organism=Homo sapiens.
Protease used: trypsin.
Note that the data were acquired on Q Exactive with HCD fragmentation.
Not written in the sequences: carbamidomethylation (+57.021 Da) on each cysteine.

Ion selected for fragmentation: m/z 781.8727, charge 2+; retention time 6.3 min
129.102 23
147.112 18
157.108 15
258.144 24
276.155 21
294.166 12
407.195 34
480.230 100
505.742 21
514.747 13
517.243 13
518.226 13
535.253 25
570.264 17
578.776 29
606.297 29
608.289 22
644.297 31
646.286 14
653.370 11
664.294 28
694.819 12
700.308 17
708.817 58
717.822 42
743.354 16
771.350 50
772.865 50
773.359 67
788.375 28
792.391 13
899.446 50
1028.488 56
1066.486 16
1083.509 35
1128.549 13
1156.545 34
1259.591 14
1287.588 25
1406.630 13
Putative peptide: RHADQYKEQMEK - 0.99
PTMs: none | Theoretical neutral mass: 1561.7307 Da | Explained intensity: 89% | Bond coverage: 10 of 11 | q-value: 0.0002 | From protein: Myosin-10 (MYH10, P35580) | Precursor neutral mass: 1561.731 Da
Fragment assignments: 480.230 b4 | 773.359 precursor-NH3²⁺ | 708.817 b11²⁺ | 1028.488 b8 | 771.350 b6 | 899.446 b7 | 772.865 precursor-H2O²⁺ | 1083.509 y8 | 1156.545 b9 | 407.195 y3 | 644.297 b10²⁺ | 578.776 b9²⁺ | 664.294 y5 | 535.253 y4 | 1287.588 b10 | 258.144 y2-H2O | 129.102 y1-H2O | 608.289 b5 | 505.742 b8-H2O²⁺ | 276.155 y2 | 147.112 y1 | 570.264 b9-NH3²⁺ | 700.308 b11-NH3²⁺ | 743.354 a6 | 1066.486 y8-NH3 | 646.286 y5-H2O | 1259.591 a10 | 1128.549 a9 | 517.243 y4-H2O | 792.391 y6 | 518.226 y4-NH3 | 1406.630 y11 | 514.747 b8²⁺ | 694.819 y11-H2O²⁺ | 294.166 b2